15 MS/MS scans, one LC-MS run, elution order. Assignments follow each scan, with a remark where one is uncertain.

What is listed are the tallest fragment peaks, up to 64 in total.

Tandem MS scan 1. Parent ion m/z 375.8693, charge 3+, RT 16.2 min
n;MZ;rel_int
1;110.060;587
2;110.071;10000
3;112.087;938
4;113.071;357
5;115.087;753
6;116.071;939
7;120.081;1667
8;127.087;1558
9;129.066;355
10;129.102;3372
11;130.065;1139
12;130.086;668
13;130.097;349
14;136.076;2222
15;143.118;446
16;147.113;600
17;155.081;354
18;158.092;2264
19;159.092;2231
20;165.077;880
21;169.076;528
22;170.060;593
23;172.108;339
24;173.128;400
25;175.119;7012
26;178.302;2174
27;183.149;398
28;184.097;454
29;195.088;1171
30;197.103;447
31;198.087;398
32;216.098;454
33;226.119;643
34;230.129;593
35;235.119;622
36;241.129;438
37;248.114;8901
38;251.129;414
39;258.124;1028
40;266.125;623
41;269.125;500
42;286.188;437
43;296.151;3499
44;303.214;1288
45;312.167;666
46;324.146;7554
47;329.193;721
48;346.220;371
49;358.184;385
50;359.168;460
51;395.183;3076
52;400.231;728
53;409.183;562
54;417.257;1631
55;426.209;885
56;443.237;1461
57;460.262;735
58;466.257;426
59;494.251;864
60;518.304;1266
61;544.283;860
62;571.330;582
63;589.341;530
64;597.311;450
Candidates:
#1 HWAVATNK[Carbamyl]R: doubtful
Ions assigned:
110.071	immonium H
112.087	immonium R-NH3
158.092	y1-NH3
159.092	immonium W
175.119	y1
198.087	internal-TN-H2O
216.098	internal-TN
230.129	internal-WA-CO
258.124	internal-WA
296.151	a2
324.146	b2
329.193	y2-NH3
346.220	y2
395.183	b3
443.237	y3-NH3
460.262	y3
466.257	a4
494.251	b4
544.283	y4-NH3

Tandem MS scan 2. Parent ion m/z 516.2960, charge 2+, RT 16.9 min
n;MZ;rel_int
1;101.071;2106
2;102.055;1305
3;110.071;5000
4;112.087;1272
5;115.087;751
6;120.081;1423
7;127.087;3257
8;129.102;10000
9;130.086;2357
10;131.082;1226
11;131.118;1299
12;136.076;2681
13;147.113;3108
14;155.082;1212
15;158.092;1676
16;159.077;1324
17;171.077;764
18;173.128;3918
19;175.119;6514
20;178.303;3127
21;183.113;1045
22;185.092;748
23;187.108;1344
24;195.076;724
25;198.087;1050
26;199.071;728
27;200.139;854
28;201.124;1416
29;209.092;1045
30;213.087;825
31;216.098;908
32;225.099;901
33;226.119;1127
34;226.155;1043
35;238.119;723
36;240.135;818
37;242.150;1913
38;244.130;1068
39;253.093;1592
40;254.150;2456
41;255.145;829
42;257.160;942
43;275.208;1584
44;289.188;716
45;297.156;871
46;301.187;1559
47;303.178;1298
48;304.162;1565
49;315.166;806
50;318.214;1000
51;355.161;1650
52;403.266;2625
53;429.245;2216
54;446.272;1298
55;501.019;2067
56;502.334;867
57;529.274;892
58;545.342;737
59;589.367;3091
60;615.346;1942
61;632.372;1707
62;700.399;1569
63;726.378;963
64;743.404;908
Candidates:
#1 ASLQSVGAK[Carbamyl]K: leaning
#2 [Carbamyl]-ASLQSVGAKK: doubtful
Ions assigned for the leading candidate:
101.071	immonium Q
129.102	y1-H2O
130.086	y1-NH3
131.082	a2
147.113	y1
159.077	b2
254.150	b3-H2O
301.187	y2-NH3
318.214	y2
429.245	y4-NH3
446.272	y4
545.342	y5
615.346	y6-NH3
632.372	y6
743.404	y7-NH3

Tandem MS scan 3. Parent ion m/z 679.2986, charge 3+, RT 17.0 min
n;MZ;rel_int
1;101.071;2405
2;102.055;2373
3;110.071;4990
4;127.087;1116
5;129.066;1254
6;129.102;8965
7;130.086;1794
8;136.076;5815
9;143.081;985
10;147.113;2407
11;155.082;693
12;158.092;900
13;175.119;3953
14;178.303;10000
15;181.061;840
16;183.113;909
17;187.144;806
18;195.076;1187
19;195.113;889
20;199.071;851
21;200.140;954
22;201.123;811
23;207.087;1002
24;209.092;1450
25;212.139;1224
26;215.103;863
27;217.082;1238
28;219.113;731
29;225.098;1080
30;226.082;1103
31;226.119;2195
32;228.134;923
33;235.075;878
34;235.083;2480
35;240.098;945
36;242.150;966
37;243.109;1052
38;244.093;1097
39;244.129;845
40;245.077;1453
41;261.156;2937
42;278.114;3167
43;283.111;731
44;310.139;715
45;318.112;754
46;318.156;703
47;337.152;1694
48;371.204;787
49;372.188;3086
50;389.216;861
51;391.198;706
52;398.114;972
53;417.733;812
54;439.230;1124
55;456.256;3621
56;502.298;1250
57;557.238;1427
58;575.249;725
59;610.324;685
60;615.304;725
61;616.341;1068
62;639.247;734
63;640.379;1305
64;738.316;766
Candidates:
#1 MSM[Dioxidation]KEVDEQM[Oxidation]YNIQNK: doubtful
#2 M[Dioxidation]SMKEVDEQM[Oxidation]YNIQNK: doubtful
Ions assigned for the leading candidate:
101.071	immonium Q
102.055	immonium E
129.102	y1-H2O
130.086	y1-NH3
136.076	immonium Y
147.113	y1
195.113	y3 2+
244.129	y2-NH3
261.156	y2
371.204	y3-H2O
372.188	y3-NH3
389.216	y3
391.198	internal-YNI
502.298	y4
616.341	y5
639.247	b5
738.316	b6

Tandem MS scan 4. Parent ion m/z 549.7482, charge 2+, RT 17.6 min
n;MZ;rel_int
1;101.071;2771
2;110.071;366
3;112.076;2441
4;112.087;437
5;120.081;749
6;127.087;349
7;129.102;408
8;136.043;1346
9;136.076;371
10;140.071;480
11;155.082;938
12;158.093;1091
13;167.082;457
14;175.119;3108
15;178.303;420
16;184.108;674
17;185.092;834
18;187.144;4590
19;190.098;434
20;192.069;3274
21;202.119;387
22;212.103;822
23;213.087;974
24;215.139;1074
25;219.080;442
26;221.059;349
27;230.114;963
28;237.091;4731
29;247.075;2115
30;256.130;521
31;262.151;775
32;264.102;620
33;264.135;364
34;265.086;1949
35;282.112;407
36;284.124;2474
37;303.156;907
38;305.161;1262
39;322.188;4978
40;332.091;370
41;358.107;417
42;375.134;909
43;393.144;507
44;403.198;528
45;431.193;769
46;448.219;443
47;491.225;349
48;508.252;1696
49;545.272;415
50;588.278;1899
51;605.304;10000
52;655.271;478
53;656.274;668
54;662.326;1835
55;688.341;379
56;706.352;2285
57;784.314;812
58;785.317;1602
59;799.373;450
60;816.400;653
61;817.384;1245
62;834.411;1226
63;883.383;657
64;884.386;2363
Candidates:
#1 M[Dioxidation]TQTPGEFR: fairly confident
Bonds covered: 6 of 8; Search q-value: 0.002; Source protein: Tyrosinase copper-binding domain-containing protein (O3P69_004987, A0AAW0UCQ1); Order not shown by the fragments: M1-T2, G6-E7
Ions assigned:
101.071	immonium Q
112.087	immonium R-NH3
120.081	immonium F
127.087	internal-PG-CO
136.043	a1
155.082	internal-PG
158.093	y1-NH3
175.119	y1
202.119	internal-TQ-CO
212.103	internal-TQ-H2O
230.114	internal-TQ
237.091	a2
247.075	b2-H2O
256.130	internal-TPG
265.086	b2
284.124	internal-PGE
303.156	y5 2+
305.161	y2-NH3
322.188	y2
375.134	b3-H2O
393.144	b3
431.193	internal-PGEF
491.225	y4-NH3
508.252	y4
588.278	y5-NH3
605.304	y5
688.341	y6-H2O
706.352	y6
816.400	y7-H2O
817.384	y7-NH3
834.411	y7

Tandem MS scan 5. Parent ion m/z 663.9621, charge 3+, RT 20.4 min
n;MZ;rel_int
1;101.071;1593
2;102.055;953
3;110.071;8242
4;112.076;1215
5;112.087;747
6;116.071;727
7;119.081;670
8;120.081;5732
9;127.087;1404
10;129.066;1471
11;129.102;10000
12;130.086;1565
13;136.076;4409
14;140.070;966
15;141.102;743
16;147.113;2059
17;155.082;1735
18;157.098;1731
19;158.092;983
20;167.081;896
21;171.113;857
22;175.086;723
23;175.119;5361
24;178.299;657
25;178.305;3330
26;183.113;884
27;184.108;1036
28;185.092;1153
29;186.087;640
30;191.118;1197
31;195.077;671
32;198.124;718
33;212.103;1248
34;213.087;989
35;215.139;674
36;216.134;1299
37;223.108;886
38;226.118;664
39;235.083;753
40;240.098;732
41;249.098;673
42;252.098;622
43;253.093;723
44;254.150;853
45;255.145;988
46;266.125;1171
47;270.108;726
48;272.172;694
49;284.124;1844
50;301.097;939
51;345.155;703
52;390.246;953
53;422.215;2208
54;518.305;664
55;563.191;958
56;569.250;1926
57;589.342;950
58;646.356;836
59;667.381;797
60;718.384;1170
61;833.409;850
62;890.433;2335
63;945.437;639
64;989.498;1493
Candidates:
#1 MTQTP[Oxidation]GEFHM[Dioxidation]DFTGSKK: doubtful
#2 M[Oxidation]TQTPGEFHM[Dioxidation]DFTGSKK: doubtful
Ions assigned for the leading candidate:
101.071	immonium Q
102.055	immonium E
110.071	immonium H
120.081	immonium F
129.102	y1-H2O
130.086	y1-NH3
147.113	y1
667.381	y6
945.437	y8

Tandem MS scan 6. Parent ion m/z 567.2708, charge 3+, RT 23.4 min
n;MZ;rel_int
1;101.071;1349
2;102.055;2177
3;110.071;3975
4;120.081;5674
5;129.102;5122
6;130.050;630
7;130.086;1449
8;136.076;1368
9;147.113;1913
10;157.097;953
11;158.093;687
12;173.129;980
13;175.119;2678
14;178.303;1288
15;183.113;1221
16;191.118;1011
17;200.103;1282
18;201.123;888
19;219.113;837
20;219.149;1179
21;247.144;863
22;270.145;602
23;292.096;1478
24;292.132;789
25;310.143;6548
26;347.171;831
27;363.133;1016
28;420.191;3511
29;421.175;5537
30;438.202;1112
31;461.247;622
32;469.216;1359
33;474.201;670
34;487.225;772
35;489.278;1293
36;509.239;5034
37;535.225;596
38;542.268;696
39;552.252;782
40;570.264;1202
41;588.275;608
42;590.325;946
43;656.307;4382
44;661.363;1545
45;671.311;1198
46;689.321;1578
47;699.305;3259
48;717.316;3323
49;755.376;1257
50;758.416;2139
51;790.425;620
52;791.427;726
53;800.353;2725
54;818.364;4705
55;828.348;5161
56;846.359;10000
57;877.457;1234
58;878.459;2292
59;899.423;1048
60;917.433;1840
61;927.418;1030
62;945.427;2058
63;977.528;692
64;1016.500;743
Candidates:
#1 ESNRTEEVVFAQM[Dioxidation]K: fairly confident
Bonds covered: 10 of 13; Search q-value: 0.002; Order not shown by the fragments: E1-R4
Ions assigned:
101.071	immonium Q
102.055	a1
120.081	immonium F
129.102	y1-H2O
130.086	y1-NH3
147.113	y1
191.118	internal-FA-CO
200.103	internal-AQ
219.113	internal-FA
219.149	internal-VF-CO
247.144	internal-VF
292.096	internal-QM[Dioxidation]
292.132	y2-H2O
310.143	y2
347.171	internal-FAQ
363.133	internal-AQM[Dioxidation]
420.191	y3-H2O
421.175	y3-NH3
438.202	y3
469.216	b4-H2O
487.225	b4
509.239	y4
570.264	b5-H2O
588.275	b5
656.307	y5
689.321	a6
699.305	b6-H2O
717.316	b6
755.376	y6
818.364	a7
828.348	b7-H2O
846.359	b7
917.433	a8
927.418	b8-H2O
945.427	b8

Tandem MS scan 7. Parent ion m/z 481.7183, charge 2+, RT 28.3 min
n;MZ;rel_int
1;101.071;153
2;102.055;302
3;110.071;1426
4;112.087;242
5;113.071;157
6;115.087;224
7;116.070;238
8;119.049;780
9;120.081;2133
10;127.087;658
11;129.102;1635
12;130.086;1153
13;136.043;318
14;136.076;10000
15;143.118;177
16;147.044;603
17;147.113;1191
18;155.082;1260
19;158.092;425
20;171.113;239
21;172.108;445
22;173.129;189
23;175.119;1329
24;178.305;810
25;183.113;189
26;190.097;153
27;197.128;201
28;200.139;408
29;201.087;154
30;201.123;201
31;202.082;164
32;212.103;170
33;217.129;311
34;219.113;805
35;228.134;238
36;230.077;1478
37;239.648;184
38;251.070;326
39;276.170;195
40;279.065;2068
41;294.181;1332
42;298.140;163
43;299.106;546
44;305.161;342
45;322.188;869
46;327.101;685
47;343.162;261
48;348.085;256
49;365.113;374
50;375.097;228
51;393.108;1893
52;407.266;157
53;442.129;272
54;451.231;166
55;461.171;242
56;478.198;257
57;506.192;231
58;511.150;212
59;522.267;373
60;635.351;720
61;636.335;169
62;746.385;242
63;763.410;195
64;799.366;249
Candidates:
#1 YM[Dioxidation]DNIFK: leaning
Ions assigned:
120.081	immonium F
129.102	y1-H2O
130.086	y1-NH3
136.076	immonium Y
147.113	y1
200.139	internal-NI-CO
202.082	internal-DN-CO
228.134	internal-NI
230.077	internal-DN
251.070	internal-M[Dioxidation]D-CO
276.170	y2-H2O
279.065	internal-M[Dioxidation]D
294.181	y2
299.106	a2
327.101	b2
343.162	internal-DNI
393.108	internal-M[Dioxidation]DN
407.266	y3
442.129	b3
506.192	internal-M[Dioxidation]DNI
636.335	y5
799.366	y6

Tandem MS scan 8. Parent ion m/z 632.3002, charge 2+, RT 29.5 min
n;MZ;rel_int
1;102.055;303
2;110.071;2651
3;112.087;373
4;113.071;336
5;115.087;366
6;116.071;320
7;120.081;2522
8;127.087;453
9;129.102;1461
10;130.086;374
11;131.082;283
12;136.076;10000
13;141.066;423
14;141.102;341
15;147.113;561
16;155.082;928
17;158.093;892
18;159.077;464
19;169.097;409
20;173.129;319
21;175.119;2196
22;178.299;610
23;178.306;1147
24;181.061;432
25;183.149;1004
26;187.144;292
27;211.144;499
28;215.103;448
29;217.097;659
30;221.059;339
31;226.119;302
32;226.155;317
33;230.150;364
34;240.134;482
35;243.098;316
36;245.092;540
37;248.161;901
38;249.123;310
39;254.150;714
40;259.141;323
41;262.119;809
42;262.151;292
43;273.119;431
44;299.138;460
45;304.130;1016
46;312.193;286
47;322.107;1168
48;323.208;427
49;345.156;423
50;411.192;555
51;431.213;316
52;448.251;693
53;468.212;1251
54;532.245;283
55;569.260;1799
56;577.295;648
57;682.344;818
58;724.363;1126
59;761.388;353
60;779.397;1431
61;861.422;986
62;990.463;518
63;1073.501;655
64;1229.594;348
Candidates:
#1 GTYYPLTGM[Dioxidation]TK: fairly confident
Bonds covered: 8 of 10; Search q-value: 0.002; Order not shown by the fragments: G1-T2
Ions assigned:
129.102	y1-H2O
130.086	y1-NH3
131.082	a2
136.076	immonium Y
141.066	b2-H2O
147.113	y1
159.077	b2
230.150	y2-H2O
248.161	y2
304.130	b3-H2O
312.193	internal-PLT
322.107	internal-TGM[Dioxidation]
411.192	y3
468.212	y4
532.245	internal-PLTGM[Dioxidation]
569.260	y5
682.344	y6
761.388	y7-H2O
779.397	y7

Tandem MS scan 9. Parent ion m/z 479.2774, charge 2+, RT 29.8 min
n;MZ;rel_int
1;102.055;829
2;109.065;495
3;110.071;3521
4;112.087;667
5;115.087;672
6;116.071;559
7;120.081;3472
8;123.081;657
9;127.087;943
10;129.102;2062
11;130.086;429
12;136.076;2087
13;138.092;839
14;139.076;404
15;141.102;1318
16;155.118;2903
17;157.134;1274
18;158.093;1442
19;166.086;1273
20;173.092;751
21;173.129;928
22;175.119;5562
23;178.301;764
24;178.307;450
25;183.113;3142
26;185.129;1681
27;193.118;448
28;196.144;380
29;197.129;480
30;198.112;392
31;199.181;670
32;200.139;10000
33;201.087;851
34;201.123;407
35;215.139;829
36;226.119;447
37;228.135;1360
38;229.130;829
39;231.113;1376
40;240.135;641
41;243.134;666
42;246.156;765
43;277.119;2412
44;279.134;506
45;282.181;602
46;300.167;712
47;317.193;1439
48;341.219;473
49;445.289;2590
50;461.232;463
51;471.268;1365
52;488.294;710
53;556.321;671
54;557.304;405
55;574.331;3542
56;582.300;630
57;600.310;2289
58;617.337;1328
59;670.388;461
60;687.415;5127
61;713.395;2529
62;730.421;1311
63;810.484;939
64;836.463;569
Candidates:
#1 NLLEK[Carbamyl]AAR: tentative
#2 [Carbamyl]-NLLEKAAR: tentative
Source protein: Cryptocyanin (O3P69_003807, A0AAW0UFM7)
Ions assigned for the leading candidate:
102.055	immonium E
112.087	immonium R-NH3
158.093	y1-NH3
175.119	y1
200.139	a2
228.135	b2
229.130	y2-NH3
246.156	y2
300.167	y3-NH3
317.193	y3
341.219	b3
471.268	y4-NH3
488.294	y4
600.310	y5-NH3
617.337	y5
713.395	y6-NH3
730.421	y6

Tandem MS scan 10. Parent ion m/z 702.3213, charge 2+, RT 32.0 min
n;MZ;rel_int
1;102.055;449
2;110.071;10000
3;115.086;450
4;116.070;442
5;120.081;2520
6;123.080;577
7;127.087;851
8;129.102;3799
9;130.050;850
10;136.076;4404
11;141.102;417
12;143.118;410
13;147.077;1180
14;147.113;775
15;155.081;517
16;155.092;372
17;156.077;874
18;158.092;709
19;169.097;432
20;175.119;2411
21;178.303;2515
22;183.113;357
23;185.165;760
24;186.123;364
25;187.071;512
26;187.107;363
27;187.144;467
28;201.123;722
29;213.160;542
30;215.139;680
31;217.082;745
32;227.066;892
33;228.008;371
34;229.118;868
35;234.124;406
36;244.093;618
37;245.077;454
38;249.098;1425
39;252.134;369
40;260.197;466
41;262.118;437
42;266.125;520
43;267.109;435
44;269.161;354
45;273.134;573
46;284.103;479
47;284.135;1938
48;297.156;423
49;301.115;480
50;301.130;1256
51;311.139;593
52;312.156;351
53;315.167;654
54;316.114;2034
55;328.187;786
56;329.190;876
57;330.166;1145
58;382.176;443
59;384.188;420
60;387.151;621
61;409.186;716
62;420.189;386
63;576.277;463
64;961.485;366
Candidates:
#1 KGENFFYAYHQ: tentative
Ions assigned:
102.055	immonium E
110.071	immonium H
120.081	immonium F
130.050	y1-NH3
136.076	immonium Y
147.077	y1
169.097	b2-NH3
186.123	b2
266.125	y2-H2O
267.109	y2-NH3
284.135	y2
297.156	b3-H2O
301.115	internal-GEN
315.167	b3
382.176	internal-FYA
409.186	internal-NFF
576.277	b5

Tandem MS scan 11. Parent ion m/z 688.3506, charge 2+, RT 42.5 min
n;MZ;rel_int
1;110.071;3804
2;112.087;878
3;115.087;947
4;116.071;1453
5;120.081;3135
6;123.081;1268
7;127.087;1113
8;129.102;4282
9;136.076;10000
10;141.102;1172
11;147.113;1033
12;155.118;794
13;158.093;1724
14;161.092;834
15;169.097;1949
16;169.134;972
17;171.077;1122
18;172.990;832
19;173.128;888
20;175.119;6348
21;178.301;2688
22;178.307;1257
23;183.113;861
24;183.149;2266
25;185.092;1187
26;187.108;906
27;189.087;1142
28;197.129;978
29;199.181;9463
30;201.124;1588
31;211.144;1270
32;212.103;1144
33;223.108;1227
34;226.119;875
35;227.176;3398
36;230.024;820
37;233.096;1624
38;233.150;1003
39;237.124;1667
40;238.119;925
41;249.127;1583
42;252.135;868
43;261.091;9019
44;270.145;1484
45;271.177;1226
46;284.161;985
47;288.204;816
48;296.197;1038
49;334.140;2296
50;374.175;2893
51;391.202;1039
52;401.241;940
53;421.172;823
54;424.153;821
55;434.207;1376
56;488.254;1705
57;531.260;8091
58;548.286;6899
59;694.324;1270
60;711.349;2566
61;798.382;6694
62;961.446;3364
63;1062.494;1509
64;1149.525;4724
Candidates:
#1 ILSTYSYPM[Dioxidation]LR: fairly confident
Bonds covered: 8 of 10; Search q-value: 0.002; Source protein: Annexin (O3P69_015822, A0AAW0T7Q6); Order not shown by the fragments: P8-M9
Ions assigned:
112.087	immonium R-NH3
136.076	immonium Y
158.093	y1-NH3
161.092	internal-ST-CO
171.077	internal-ST-H2O
173.128	internal-LS-CO
175.119	y1
183.113	internal-LS-H2O
189.087	internal-ST
199.181	a2
201.124	internal-LS
227.176	b2
233.096	internal-PM[Dioxidation]-CO
261.091	internal-PM[Dioxidation]
271.177	y2-NH3
288.204	y2
296.197	b3-H2O
374.175	internal-PM[Dioxidation]L
424.153	internal-YPM[Dioxidation]
434.207	y3-NH3
531.260	y4-NH3
548.286	y4
694.324	y5-NH3
711.349	y5
798.382	y6
961.446	y7
1062.494	y8
1149.525	y9

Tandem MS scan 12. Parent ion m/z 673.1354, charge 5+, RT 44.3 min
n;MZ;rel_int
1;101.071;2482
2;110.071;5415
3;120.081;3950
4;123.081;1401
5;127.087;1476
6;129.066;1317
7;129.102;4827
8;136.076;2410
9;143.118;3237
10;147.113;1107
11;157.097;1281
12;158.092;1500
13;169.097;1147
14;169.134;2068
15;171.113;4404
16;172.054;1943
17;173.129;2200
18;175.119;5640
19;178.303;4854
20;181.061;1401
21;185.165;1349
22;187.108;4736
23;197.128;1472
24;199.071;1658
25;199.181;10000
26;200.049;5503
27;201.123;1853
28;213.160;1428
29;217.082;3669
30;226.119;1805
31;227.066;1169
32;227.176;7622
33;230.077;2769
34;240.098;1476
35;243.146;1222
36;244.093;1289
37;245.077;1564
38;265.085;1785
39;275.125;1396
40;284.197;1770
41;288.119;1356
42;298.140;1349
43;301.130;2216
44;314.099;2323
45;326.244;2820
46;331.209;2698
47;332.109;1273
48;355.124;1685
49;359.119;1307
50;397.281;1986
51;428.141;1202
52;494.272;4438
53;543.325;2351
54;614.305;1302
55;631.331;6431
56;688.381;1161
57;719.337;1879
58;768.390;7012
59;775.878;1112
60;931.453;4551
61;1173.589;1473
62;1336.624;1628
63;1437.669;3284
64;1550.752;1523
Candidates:
#1 LLVAVTDAQQDVNDESIITM[Dioxidation]NKYHHYGVR: tentative
Ions assigned:
101.071	immonium Q
110.071	immonium H
129.102	internal-GV-CO
136.076	immonium Y
143.118	internal-VA-CO
157.097	internal-GV
158.092	y1-NH3
171.113	internal-VA
173.129	internal-VT-CO
175.119	y1
185.165	internal-LV-CO
199.071	internal-TD-H2O
199.181	a2
201.123	internal-VT
213.160	internal-LV
217.082	internal-TD
227.066	internal-DE-H2O
227.176	b2
230.077	internal-ND
243.146	internal-NK
244.093	internal-QD
245.077	internal-DE
265.085	internal-TM[Dioxidation]
275.125	internal-HH
284.197	internal-LVA
288.119	internal-TDA
301.130	internal-YH
314.099	internal-DES-H2O
326.244	b3
331.209	y3
332.109	internal-DES
359.119	internal-NDE
397.281	b4
494.272	y4
614.305	y5-NH3
631.331	y5
719.337	y11 2+
768.390	y6
775.878	y12 2+
931.453	y7
1173.589	y9
1336.624	y10
1437.669	y11
1550.752	y12

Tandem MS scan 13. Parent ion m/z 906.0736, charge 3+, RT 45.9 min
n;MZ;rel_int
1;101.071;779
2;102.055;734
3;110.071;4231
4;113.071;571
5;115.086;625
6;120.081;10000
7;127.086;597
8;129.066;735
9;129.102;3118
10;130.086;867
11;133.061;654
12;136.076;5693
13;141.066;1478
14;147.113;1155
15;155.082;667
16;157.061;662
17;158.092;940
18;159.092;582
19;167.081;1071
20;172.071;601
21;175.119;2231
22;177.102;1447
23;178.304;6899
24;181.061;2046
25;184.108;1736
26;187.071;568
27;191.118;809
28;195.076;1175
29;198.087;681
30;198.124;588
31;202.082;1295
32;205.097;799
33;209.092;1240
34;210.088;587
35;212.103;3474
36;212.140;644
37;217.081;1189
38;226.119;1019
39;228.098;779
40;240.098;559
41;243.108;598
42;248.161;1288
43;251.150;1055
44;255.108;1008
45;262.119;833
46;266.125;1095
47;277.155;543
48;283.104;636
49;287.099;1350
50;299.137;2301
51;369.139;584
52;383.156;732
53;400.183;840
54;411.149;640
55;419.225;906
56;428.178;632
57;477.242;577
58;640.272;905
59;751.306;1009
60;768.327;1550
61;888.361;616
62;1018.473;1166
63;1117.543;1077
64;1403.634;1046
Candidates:
#1 AGFGNPNSEYYLGNDVLHQM[Dioxidation]TNSR: tentative
Ions assigned:
101.071	a2
102.055	immonium E
110.071	immonium H
120.081	immonium F
129.066	b2
136.076	immonium Y
158.092	y1-NH3
175.119	y1
262.119	internal-GFG
287.099	internal-GND
299.137	internal-PNS
400.183	internal-LGND
428.178	internal-PNSE
477.242	y4
640.272	y5
751.306	y6-NH3
768.327	y6
888.361	y7-NH3
1018.473	y8
1117.543	y9
1403.634	y12

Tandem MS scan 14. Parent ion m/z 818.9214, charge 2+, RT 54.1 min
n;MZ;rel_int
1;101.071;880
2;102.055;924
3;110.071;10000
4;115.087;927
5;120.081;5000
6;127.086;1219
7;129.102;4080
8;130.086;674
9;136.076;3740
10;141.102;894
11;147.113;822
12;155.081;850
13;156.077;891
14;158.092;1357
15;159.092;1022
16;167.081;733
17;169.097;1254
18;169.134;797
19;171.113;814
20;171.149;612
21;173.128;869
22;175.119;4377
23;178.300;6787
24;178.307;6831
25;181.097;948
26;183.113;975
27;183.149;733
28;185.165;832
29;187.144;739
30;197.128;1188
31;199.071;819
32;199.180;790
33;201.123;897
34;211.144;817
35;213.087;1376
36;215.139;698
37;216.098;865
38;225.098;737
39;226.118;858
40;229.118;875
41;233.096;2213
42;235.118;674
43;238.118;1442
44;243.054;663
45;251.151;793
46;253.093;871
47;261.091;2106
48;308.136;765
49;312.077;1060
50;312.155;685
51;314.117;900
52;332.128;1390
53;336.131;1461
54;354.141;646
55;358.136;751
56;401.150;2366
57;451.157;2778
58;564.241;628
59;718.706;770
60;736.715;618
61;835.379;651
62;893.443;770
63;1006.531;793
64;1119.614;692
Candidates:
#1 M[Dioxidation]PASVIINGGELTFR: doubtful
Ions assigned:
102.055	immonium E
120.081	immonium F
158.092	y1-NH3
175.119	y1
233.096	a2
261.091	b2
314.117	b3-H2O
332.128	b3
358.136	internal-NGGE
401.150	b4-H2O
893.443	y8
1006.531	y9
1119.614	y10

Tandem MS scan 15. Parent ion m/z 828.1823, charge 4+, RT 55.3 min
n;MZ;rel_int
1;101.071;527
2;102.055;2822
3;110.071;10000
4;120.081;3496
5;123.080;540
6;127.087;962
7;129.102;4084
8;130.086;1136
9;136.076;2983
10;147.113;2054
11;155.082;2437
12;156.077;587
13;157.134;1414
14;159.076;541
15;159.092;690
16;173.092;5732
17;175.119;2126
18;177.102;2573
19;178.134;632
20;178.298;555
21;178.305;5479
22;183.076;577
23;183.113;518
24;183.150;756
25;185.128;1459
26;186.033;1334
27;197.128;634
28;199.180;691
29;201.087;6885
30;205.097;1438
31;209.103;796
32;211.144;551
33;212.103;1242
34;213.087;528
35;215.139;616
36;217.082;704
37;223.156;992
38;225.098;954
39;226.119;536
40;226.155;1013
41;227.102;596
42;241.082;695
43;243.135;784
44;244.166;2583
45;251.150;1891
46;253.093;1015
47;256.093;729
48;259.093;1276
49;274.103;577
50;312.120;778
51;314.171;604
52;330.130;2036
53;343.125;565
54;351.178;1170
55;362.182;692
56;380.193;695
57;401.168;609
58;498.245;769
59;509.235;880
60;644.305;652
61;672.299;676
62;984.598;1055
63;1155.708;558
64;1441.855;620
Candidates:
#1 AEEALASGSELHLEEYHSSLGLPNRFLLPK with an M+2 precursor: tentative
Ions assigned:
102.055	immonium E
110.071	immonium H
120.081	immonium F
129.102	y1-H2O
130.086	y1-NH3
136.076	immonium Y
147.113	y1
157.134	internal-AL-CO
159.076	internal-AS
173.092	a2
183.076	b2-H2O
183.150	internal-LP-CO
185.128	internal-AL
201.087	b2
211.144	internal-LP
212.103	internal-PN
215.139	internal-EL-CO
217.082	internal-SE
223.156	internal-LH-CO
225.098	internal-HS
226.155	y2-H2O
241.082	internal-EE-H2O
243.135	internal-EL
244.166	y2
251.150	internal-LH
256.093	internal-GSE-H2O
259.093	internal-EE
274.103	internal-GSE
312.120	b3-H2O
314.171	internal-EAL
330.130	b3
362.182	internal-ELH-H2O
380.193	internal-ELH
401.168	b4
509.235	internal-HLEE
984.598	y8
1441.855	y13

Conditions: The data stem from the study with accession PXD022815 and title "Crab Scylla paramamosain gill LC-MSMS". Taxon: Scylla paramamosain. Label-free proteomics of mud crab gills to study responses to low (5 ppt) and high (33 ppt) salinity compared with 25 ppt control, after 6 hours and 10 days of exposure. Three individuals per group were sampled. enzyme=trypsin. Spectra were acquired by HCD fragmentation; the instrument was Orbitrap Fusion Lumos.